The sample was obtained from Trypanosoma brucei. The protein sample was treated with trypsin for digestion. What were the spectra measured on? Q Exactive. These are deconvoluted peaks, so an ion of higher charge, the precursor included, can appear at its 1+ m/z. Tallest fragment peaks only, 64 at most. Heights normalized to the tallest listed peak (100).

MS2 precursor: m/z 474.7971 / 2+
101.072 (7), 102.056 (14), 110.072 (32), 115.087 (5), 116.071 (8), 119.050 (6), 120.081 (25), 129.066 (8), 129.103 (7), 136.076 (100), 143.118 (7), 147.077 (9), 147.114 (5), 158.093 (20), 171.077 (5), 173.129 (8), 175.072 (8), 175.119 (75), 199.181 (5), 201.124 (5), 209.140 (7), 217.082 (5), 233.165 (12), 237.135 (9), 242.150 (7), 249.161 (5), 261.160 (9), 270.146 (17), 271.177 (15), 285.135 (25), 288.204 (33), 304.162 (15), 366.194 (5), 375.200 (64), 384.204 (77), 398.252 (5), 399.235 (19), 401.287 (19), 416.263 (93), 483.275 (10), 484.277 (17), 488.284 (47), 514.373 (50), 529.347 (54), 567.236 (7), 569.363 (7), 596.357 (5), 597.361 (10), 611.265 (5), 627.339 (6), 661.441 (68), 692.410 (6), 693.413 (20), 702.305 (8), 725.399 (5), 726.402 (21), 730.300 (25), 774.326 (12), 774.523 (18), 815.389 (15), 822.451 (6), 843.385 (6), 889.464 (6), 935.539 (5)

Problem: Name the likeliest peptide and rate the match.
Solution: SSLFLILR
Match probability: 99%

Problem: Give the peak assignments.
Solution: immonium F at 120.081, a2 at 147.077, y1-NH3 at 158.093, b2 at 175.072, y1 at 175.119, b3-H2O at 270.146, y2-NH3 at 271.177, y2 at 288.204, y3 at 401.287, y4 at 514.373, y5 at 661.441, y6 at 774.523

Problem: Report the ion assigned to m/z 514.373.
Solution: The ion at m/z 514.373 is y4, corresponding to the last 4 residues (LILR), charge 1+.

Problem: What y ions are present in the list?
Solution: y1, y2, y3, y4, y5 and y6.

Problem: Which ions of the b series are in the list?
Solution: b2.